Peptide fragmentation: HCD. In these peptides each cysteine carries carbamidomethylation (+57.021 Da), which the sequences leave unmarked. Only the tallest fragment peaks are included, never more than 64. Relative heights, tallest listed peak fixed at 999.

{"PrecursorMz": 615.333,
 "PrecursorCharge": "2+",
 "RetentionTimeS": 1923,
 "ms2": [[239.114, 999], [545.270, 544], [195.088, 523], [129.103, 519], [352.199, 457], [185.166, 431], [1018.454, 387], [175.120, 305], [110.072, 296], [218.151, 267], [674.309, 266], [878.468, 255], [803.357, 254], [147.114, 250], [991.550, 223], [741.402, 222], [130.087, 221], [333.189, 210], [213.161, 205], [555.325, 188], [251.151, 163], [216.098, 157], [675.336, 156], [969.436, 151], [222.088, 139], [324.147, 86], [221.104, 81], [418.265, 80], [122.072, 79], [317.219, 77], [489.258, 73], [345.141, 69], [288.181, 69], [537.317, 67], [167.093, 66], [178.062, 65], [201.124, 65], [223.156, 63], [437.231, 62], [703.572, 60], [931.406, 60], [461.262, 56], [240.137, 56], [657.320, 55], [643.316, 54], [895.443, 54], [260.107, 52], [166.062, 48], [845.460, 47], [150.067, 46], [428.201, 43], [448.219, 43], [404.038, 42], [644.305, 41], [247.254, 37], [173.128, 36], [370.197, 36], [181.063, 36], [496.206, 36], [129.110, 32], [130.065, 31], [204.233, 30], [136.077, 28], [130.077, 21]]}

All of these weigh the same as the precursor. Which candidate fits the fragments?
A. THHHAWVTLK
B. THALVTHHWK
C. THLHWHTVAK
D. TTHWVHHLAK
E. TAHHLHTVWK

The answer is C. Matched b and y fragment ions: 3 for A, 4 for B, 12 for C, 2 for D and 2 for E.

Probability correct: 99%
Labelled peaks: 147.114 = y1 +K, 218.151 = y2 +A, 317.219 = y3 +V, 418.265 = y4 +T, 555.325 = y5 +H, 741.402 = y6 +W, 878.468 = y7 +H, 991.550 = y8 +L, 239.114 = b2 +TH, 352.199 = b3 +L, 489.258 = b4 +H, 675.336 = b5 +W, 129.103 = y1-H2O, 130.087 = y1-NH3, 201.124 = y2-NH3, 537.317 = y5-H2O, 221.104 = b2-H2O, 657.320 = b5-H2O, 895.443 = b7-H2O, 448.219 = b7-H2O 2+, 461.262 = a4, 223.156 = int HL-CO, 251.151 = int HL, 324.147 = int HW, 437.231 = int LHW, 110.072 = imm. H